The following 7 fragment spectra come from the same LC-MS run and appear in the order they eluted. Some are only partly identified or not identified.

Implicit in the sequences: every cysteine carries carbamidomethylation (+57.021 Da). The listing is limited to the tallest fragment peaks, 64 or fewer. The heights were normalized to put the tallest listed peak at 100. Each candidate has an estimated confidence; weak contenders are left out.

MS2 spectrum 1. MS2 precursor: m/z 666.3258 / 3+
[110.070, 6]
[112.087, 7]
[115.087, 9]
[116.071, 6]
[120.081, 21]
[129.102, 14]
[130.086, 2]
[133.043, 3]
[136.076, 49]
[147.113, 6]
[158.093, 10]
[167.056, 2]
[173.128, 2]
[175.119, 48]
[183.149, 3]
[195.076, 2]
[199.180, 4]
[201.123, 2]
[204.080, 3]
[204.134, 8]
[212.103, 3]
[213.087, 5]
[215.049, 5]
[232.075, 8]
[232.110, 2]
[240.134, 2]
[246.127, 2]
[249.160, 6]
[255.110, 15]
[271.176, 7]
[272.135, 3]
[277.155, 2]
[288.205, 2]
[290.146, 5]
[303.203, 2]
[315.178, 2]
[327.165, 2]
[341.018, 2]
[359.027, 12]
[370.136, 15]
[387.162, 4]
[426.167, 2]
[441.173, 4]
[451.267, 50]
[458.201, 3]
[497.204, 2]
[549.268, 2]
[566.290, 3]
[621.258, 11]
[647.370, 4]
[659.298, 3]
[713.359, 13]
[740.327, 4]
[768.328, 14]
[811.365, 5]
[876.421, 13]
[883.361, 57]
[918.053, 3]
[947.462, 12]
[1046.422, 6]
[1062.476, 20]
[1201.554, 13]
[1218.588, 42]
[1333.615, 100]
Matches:
* ACVTM(+15.99)HYNFPLGVSTVGK [fairly high]
Molecular formula: C88H137N23O26S2
Precursor mass error: +0.5 ppm
Bonds covered: 6 of 17
Order not shown by the fragments: A1-C2, V3-N8, F9-L11, G12-T15
Ion assignments:
[110.070, 6] = Imm-H
[112.087, 7] = ?
[115.087, 9] = ?
[116.071, 6] = ?
[120.081, 21] = Imm-F
[129.102, 14] = y1-H2O
[130.086, 2] = y1-NH3
[133.043, 3] = Imm-C(cam)
[136.076, 49] = Imm-Y
[147.113, 6] = y1
[158.093, 10] = ?
[167.056, 2] = ?
[173.128, 2] = ?
[175.119, 48] = ?
[183.149, 3] = ?
[195.076, 2] = ?
[199.180, 4] = ?
[201.123, 2] = ?
[204.080, 3] = a2
[204.134, 8] = y2
[212.103, 3] = ?
[213.087, 5] = ?
[215.049, 5] = ?
[232.075, 8] = b2
[232.110, 2] = ?
[240.134, 2] = ?
[246.127, 2] = ?
[249.160, 6] = ?
[255.110, 15] = ?
[271.176, 7] = ?
[272.135, 3] = ?
[277.155, 2] = ?
[288.205, 2] = ?
[290.146, 5] = ?
[303.203, 2] = y3
[315.178, 2] = ?
[327.165, 2] = ?
[341.018, 2] = ?
[359.027, 12] = ?
[370.136, 15] = ?
[387.162, 4] = ?
[426.167, 2] = ?
[441.173, 4] = ?
[451.267, 50] = ?
[458.201, 3] = ?
[497.204, 2] = b8²⁺
[549.268, 2] = ?
[566.290, 3] = ?
[621.258, 11] = ?
[647.370, 4] = y7
[659.298, 3] = ?
[713.359, 13] = ?
[740.327, 4] = ?
[768.328, 14] = ?
[811.365, 5] = ?
[876.421, 13] = ?
[883.361, 57] = ?
[918.053, 3] = ?
[947.462, 12] = ?
[1046.422, 6] = ?
[1062.476, 20] = ?
[1201.554, 13] = ?
[1218.588, 42] = ?
[1333.615, 100] = ?
Apparently also in the isolation window: DRDAYFDYLR [z=2] - y1 175.119, b2 272.135, y2 288.205, b3 387.162, y3 451.267, b4 458.201, y4 566.290, y5 713.359, b6 768.328, y6 876.421, b7 883.361, y7 947.462, b8 1046.422, y9 1218.588

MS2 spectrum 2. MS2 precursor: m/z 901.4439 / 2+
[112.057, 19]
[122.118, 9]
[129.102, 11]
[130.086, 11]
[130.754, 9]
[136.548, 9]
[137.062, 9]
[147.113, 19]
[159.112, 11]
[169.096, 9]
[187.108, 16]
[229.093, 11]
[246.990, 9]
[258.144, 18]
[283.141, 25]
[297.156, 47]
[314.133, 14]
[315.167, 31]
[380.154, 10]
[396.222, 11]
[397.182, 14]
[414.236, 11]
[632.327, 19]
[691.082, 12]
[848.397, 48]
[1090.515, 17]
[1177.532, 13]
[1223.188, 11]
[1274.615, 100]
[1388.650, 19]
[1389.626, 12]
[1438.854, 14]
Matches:
* GGISVNPSELSENELEK [fairly high]
Molecular formula: C75H124N20O31
Precursor mass error: -0.5 ppm
Bonds covered: 7 of 16
Order not shown by the fragments: G1-S4, P7-S8, E9-L10, S11-E12, N13-E16
Ion assignments:
[112.057, 19] = ?
[122.118, 9] = ?
[129.102, 11] = y1-H2O
[130.086, 11] = y1-NH3
[130.754, 9] = ?
[136.548, 9] = ?
[137.062, 9] = ?
[147.113, 19] = y1
[159.112, 11] = int SV-CO
[169.096, 9] = int SV-H2O
[187.108, 16] = int SV
[229.093, 11] = ?
[246.990, 9] = ?
[258.144, 18] = y2-H2O
[283.141, 25] = ?
[297.156, 47] = b4-H2O
[314.133, 14] = int PSE
[315.167, 31] = b4
[380.154, 10] = ?
[396.222, 11] = b5-H2O
[397.182, 14] = ?
[414.236, 11] = b5
[632.327, 19] = y5
[691.082, 12] = ?
[848.397, 48] = y7
[1090.515, 17] = y9
[1177.532, 13] = ?
[1223.188, 11] = ?
[1274.615, 100] = y11
[1388.650, 19] = y12
[1389.626, 12] = ?
[1438.854, 14] = ?

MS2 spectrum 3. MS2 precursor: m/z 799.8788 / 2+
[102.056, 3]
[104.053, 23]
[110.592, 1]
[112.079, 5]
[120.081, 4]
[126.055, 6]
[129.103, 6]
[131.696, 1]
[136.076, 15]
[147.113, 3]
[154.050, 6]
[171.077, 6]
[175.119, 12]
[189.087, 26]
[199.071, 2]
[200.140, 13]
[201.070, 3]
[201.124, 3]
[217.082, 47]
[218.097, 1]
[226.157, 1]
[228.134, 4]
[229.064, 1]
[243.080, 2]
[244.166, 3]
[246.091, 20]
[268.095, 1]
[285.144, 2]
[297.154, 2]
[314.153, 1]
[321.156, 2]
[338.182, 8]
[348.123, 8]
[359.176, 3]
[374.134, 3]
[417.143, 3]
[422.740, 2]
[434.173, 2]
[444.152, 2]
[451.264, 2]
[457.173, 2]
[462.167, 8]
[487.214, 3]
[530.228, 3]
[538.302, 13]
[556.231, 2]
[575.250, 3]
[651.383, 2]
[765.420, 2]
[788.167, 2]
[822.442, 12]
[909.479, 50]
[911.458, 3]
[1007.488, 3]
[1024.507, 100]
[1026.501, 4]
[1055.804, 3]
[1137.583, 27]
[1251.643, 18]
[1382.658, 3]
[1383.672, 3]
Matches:
* SEMNIDSGNLSLYR [high]
Molecular formula: C66H107N19O25S
Precursor mass error: +1.5 ppm
Bonds covered: 12 of 13
Order not shown by the fragments: S1-E2
Ion assignments:
[102.056, 3] = Imm-E
[104.053, 23] = Imm-M
[110.592, 1] = ?
[112.079, 5] = ?
[120.081, 4] = ?
[126.055, 6] = ?
[129.103, 6] = ?
[131.696, 1] = ?
[136.076, 15] = Imm-Y
[147.113, 3] = ?
[154.050, 6] = ?
[171.077, 6] = ?
[175.119, 12] = y1
[189.087, 26] = a2
[199.071, 2] = b2-H2O
[200.140, 13] = int NI-CO
[201.070, 3] = ?
[201.124, 3] = int LS
[217.082, 47] = b2
[218.097, 1] = int MN-CO
[226.157, 1] = ?
[228.134, 4] = int NI
[229.064, 1] = ?
[243.080, 2] = ?
[244.166, 3] = ?
[246.091, 20] = int MN
[268.095, 1] = ?
[285.144, 2] = ?
[297.154, 2] = ?
[314.153, 1] = ?
[321.156, 2] = y2-NH3
[338.182, 8] = y2
[348.123, 8] = b3
[359.176, 3] = int MNI
[374.134, 3] = int DSGN
[417.143, 3] = ?
[422.740, 2] = ?
[434.173, 2] = a4
[444.152, 2] = b4-H2O
[451.264, 2] = y3
[457.173, 2] = ?
[462.167, 8] = b4
[487.214, 3] = ?
[530.228, 3] = ?
[538.302, 13] = y4
[556.231, 2] = ?
[575.250, 3] = b5
[651.383, 2] = y5
[765.420, 2] = y6
[788.167, 2] = ?
[822.442, 12] = y7
[909.479, 50] = y8
[911.458, 3] = ?
[1007.488, 3] = y9-NH3
[1024.507, 100] = y9
[1026.501, 4] = ?
[1055.804, 3] = ?
[1137.583, 27] = y10
[1251.643, 18] = y11
[1382.658, 3] = y12
[1383.672, 3] = y12+i

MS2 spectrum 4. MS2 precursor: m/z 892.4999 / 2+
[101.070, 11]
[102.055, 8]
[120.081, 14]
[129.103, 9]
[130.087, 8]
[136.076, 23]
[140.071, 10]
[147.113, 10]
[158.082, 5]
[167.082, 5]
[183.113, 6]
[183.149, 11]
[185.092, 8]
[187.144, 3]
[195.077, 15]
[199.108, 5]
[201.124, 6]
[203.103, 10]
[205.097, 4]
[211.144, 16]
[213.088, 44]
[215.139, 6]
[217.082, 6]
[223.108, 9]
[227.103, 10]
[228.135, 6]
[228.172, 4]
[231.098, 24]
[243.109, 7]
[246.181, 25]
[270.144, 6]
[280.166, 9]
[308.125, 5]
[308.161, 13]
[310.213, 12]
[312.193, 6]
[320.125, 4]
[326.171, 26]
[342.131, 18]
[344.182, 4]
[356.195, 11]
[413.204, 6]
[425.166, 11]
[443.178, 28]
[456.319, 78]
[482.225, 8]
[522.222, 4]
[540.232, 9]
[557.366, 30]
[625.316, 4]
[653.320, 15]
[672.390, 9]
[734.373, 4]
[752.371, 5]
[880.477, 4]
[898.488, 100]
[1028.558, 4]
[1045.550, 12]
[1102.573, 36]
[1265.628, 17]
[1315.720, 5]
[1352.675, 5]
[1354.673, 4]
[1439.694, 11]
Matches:
* INQISVTGGGQILDQLK [fairly high]
Molecular formula: C77H134N22O26
Precursor mass error: +0.7 ppm
Bonds covered: 5 of 16
Order not shown by the fragments: I1-N2, S5-T7, G8-L16
Ion assignments:
[101.070, 11] = Imm-Q
[102.055, 8] = ?
[120.081, 14] = ?
[129.103, 9] = y1-H2O
[130.087, 8] = y1-NH3
[136.076, 23] = ?
[140.071, 10] = ?
[147.113, 10] = y1
[158.082, 5] = ?
[167.082, 5] = ?
[183.113, 6] = ?
[183.149, 11] = ?
[185.092, 8] = ?
[187.144, 3] = ?
[195.077, 15] = ?
[199.108, 5] = ?
[201.124, 6] = ?
[203.103, 10] = ?
[205.097, 4] = ?
[211.144, 16] = ?
[213.088, 44] = ?
[215.139, 6] = ?
[217.082, 6] = ?
[223.108, 9] = ?
[227.103, 10] = ?
[228.135, 6] = b2
[228.172, 4] = ?
[231.098, 24] = ?
[243.109, 7] = ?
[246.181, 25] = ?
[270.144, 6] = ?
[280.166, 9] = ?
[308.125, 5] = ?
[308.161, 13] = ?
[310.213, 12] = ?
[312.193, 6] = ?
[320.125, 4] = ?
[326.171, 26] = ?
[342.131, 18] = ?
[344.182, 4] = ?
[356.195, 11] = b3
[413.204, 6] = ?
[425.166, 11] = ?
[443.178, 28] = ?
[456.319, 78] = ?
[482.225, 8] = ?
[522.222, 4] = ?
[540.232, 9] = ?
[557.366, 30] = ?
[625.316, 4] = ?
[653.320, 15] = ?
[672.390, 9] = ?
[734.373, 4] = ?
[752.371, 5] = ?
[880.477, 4] = ?
[898.488, 100] = ?
[1028.558, 4] = y10
[1045.550, 12] = ?
[1102.573, 36] = ?
[1265.628, 17] = ?
[1315.720, 5] = y13
[1352.675, 5] = ?
[1354.673, 4] = ?
[1439.694, 11] = ?
Apparently also in the isolation window: ETLSSYGFPEDTPIVK [z=2] - b2 231.098, y2 246.181, b3 344.182, y4 456.319, y5 557.366, y6 672.390, y8 898.488, y10 1102.573, y12 1352.675

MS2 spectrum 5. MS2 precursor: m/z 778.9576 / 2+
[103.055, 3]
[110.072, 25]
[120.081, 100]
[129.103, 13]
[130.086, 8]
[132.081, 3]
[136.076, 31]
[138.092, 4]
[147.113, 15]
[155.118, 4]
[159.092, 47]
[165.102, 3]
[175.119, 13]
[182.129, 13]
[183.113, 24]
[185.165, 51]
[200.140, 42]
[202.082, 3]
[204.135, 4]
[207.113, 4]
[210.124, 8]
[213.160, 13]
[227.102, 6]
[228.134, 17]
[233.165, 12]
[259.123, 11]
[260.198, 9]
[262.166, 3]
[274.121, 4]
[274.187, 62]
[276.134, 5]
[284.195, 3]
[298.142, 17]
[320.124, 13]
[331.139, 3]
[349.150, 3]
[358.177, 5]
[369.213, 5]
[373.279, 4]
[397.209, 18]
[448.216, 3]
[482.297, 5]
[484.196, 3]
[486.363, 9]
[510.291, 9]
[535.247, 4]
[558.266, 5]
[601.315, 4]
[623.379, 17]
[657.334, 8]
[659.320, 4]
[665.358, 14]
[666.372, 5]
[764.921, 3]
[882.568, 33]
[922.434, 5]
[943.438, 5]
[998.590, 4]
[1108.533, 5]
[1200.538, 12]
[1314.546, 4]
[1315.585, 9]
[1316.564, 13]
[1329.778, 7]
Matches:
* QVFSNVPEAVLLLK [fairly high]
Molecular formula: C73H121N17O20
Precursor mass error: +2.1 ppm
Bonds covered: 6 of 13
Order not shown by the fragments: Q1-V2, F3-V6, P7-V10
Ion assignments:
[103.055, 3] = ?
[110.072, 25] = ?
[120.081, 100] = Imm-F
[129.103, 13] = y1-H2O
[130.086, 8] = y1-NH3
[132.081, 3] = ?
[136.076, 31] = ?
[138.092, 4] = ?
[147.113, 15] = y1
[155.118, 4] = ?
[159.092, 47] = ?
[165.102, 3] = ?
[175.119, 13] = ?
[182.129, 13] = ?
[183.113, 24] = ?
[185.165, 51] = ?
[200.140, 42] = a2
[202.082, 3] = ?
[204.135, 4] = ?
[207.113, 4] = ?
[210.124, 8] = b2-H2O
[213.160, 13] = ?
[227.102, 6] = ?
[228.134, 17] = b2
[233.165, 12] = ?
[259.123, 11] = ?
[260.198, 9] = y2
[262.166, 3] = ?
[274.121, 4] = ?
[274.187, 62] = ?
[276.134, 5] = ?
[284.195, 3] = int AVL
[298.142, 17] = int PEA
[320.124, 13] = ?
[331.139, 3] = int FSN-H2O
[349.150, 3] = int FSN
[358.177, 5] = b3-NH3
[369.213, 5] = ?
[373.279, 4] = y3
[397.209, 18] = int VPEA
[448.216, 3] = int VFSN
[482.297, 5] = ?
[484.196, 3] = ?
[486.363, 9] = y4
[510.291, 9] = int PEAVL
[535.247, 4] = ?
[558.266, 5] = b5-H2O
[601.315, 4] = ?
[623.379, 17] = int PEAVLL
[657.334, 8] = b6-H2O
[659.320, 4] = ?
[665.358, 14] = ?
[666.372, 5] = ?
[764.921, 3] = ?
[882.568, 33] = y8
[922.434, 5] = ?
[943.438, 5] = ?
[998.590, 4] = ?
[1108.533, 5] = ?
[1200.538, 12] = ?
[1314.546, 4] = ?
[1315.585, 9] = ?
[1316.564, 13] = ?
[1329.778, 7] = y12

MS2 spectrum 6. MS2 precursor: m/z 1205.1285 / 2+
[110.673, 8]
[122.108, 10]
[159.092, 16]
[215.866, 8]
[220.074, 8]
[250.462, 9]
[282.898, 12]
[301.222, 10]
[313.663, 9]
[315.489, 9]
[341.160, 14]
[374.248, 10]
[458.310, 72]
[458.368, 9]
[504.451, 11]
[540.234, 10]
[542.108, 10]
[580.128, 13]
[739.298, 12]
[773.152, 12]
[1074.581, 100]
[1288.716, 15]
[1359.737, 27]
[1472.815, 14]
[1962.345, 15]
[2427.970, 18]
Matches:
* WTAENATYIATLPIGYADGLIR [low]
Ion assignments:
[110.673, 8] = ?
[122.108, 10] = ?
[159.092, 16] = Imm-W
[215.866, 8] = ?
[220.074, 8] = ?
[250.462, 9] = ?
[282.898, 12] = ?
[301.222, 10] = ?
[313.663, 9] = ?
[315.489, 9] = ?
[341.160, 14] = b3-H2O
[374.248, 10] = ?
[458.310, 72] = y4
[458.368, 9] = ?
[504.451, 11] = ?
[540.234, 10] = ?
[542.108, 10] = ?
[580.128, 13] = ?
[739.298, 12] = ?
[773.152, 12] = ?
[1074.581, 100] = y10
[1288.716, 15] = y12
[1359.737, 27] = y13
[1472.815, 14] = ?
[1962.345, 15] = ?
[2427.970, 18] = ?

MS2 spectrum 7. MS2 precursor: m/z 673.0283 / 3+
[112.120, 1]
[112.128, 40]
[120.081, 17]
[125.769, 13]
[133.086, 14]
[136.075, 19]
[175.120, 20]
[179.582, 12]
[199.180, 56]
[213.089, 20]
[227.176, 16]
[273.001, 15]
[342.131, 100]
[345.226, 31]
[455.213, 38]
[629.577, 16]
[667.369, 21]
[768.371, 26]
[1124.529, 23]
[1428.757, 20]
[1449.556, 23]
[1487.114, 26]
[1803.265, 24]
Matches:
* ILPDEIVILENYMEAVR [fairly high]
Molecular formula: C91H149N21O28S
Precursor mass error: +1.4 ppm
Bonds covered: 5 of 16
Order not shown by the fragments: P3-I8, L9-N11, Y12-E14, A15-V16
Ion assignments:
[112.120, 1] = ?
[112.128, 40] = ?
[120.081, 17] = ?
[125.769, 13] = ?
[133.086, 14] = ?
[136.075, 19] = Imm-Y
[175.120, 20] = y1
[179.582, 12] = ?
[199.180, 56] = a2
[213.089, 20] = ?
[227.176, 16] = b2
[273.001, 15] = ?
[342.131, 100] = int PDE
[345.226, 31] = y3
[455.213, 38] = int LPDE
[629.577, 16] = ?
[667.369, 21] = int PDEIVI
[768.371, 26] = y6
[1124.529, 23] = y9
[1428.757, 20] = ?
[1449.556, 23] = ?
[1487.114, 26] = ?
[1803.265, 24] = ?

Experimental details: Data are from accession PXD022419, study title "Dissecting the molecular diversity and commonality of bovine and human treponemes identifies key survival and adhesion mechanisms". Sample details: organism: Treponema pedis; material: cell pellet. The proteins had been digested by trypsin. The peptides were measured on Q Exactive.